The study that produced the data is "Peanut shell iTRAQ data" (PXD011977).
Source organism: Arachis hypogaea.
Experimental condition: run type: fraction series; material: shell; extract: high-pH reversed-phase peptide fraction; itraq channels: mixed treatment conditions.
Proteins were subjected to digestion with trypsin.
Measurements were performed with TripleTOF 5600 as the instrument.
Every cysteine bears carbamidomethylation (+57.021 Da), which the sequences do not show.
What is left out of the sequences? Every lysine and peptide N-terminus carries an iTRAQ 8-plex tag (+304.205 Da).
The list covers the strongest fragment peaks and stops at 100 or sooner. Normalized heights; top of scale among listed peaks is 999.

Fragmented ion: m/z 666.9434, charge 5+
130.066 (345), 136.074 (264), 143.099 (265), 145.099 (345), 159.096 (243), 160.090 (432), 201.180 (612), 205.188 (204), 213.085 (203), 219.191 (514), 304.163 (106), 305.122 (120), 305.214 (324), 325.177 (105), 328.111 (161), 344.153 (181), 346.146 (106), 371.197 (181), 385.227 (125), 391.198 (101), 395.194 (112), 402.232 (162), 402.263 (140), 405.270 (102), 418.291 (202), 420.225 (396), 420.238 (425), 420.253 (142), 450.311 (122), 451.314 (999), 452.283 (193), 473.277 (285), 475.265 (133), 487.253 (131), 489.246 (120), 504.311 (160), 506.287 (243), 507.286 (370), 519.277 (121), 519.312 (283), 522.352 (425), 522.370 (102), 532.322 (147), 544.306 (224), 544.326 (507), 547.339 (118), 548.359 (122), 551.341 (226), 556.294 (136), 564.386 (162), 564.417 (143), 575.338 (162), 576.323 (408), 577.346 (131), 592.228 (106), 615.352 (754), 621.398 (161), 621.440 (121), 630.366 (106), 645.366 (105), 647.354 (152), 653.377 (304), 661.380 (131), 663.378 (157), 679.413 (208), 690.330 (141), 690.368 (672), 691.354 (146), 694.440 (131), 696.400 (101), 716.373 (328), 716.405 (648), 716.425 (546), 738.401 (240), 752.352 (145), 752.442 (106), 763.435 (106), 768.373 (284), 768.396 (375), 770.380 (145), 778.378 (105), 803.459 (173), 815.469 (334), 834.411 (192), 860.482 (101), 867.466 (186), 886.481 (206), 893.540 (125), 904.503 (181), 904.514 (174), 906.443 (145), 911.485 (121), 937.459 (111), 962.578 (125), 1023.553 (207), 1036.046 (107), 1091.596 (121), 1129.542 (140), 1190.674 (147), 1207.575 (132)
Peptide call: DVGNLTFDKDDQLAVEFVTAAANIR
How sure: 0.99
Modified residues: only the fixed ones
Theoretical neutral mass: 3329.7717 Da
Precursor neutral mass: 3329.681 Da
Ion assignments:
cleaved tag	305.214
y3-NH3	385.227
b1	420.238
y4	473.277
b2	519.312
y5	544.326
b3	576.323
y6	615.352
b4	690.368
y7	716.405
b5	803.459
y8	815.469
b6-H2O	886.481
b6	904.503
y10	1091.596
y11	1190.674